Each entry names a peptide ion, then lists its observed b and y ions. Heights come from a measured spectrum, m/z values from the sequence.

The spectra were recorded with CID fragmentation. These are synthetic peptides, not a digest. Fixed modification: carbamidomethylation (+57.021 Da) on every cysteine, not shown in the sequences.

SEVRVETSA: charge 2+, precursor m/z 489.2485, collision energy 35
177.09 32 y2
217.08 32 b2
278.13 36 y3
316.15 7 b3
350.68 4 b6^2
381.21 1 y7^2
401.21 15 b7^2
407.18 8 y4
444.72 83 b8^2
445.73 36 y8^2
472.25 53 b4
506.25 8 y5
571.32 21 b5
662.35 21 y6
700.36 100 b6
761.42 56 y7
801.41 85 b7
888.44 14 b8

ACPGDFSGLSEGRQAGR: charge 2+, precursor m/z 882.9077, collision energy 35
303.18 1 y3
430.72 1 y8^2
431.24 4 y4
515.77 2 y10^2
559.29 2 y11^2
632.82 100 y12^2
644.36 14 y6
690.34 4 y13^2
718.85 1 y14^2
767.34 38 b15^2
773.40 1 y7
847.39 6 y16^2
860.43 5 y8
1030.54 1 y10
1117.57 1 y11
1121.46 2 b11
1264.64 2 y12
1334.58 2 b13
1533.74 2 y15
1590.70 3 b16

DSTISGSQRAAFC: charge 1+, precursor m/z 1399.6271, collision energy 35
896.40 2 y8
932.44 5 b9
983.44 2 y9
1003.48 2 b10
1074.52 2 b11
1096.52 2 y10
1197.57 2 y11
1221.59 15 b12
1284.60 100 y12

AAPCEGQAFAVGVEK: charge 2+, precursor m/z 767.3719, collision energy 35
432.25 4 y4
531.31 1 y5
602.35 2 y6
696.33 100 y13^2
749.42 2 y7
820.46 2 y8
932.39 1 b9
1003.43 1 b10
1005.54 2 y10
1102.50 3 b11
1134.58 1 y11

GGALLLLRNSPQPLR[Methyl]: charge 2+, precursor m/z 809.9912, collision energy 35
299.17 19 b4
397.77 1 b8^2
399.27 19 y3
412.26 30 b5
413.23 3 y7^2
454.79 4 b9^2
491.28 5 y8^2
498.30 5 b10^2
525.34 33 b6
527.33 2 y4
546.83 3 b11^2
547.83 7 y9^2
604.37 8 y10^2
610.86 28 b12^2
624.38 50 y5
638.42 15 b7
659.39 6 b13^2
660.91 11 y11^2
711.41 32 y6
715.93 6 b14^2
717.45 8 y12^2
752.97 14 y13^2
781.48 51 y14^2
794.52 87 b8
825.46 52 y7
908.57 25 b9
981.56 9 y8
995.60 43 b10
1092.65 5 b11
1094.64 5 y9
1207.73 6 y10
1220.71 100 b12
1317.76 2 b13
1430.85 73 b14

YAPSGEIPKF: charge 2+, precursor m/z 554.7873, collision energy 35
166.09 3 y1
235.11 5 b2
294.18 4 y2
389.21 6 y7^2
391.23 7 y3
437.74 100 y8^2
472.25 20 b9^2
473.26 5 y9^2
504.32 1 y4
605.26 1 b6
690.38 3 y6
718.34 7 b7
777.41 2 y7
815.39 1 b8
874.47 17 y8
943.49 4 b9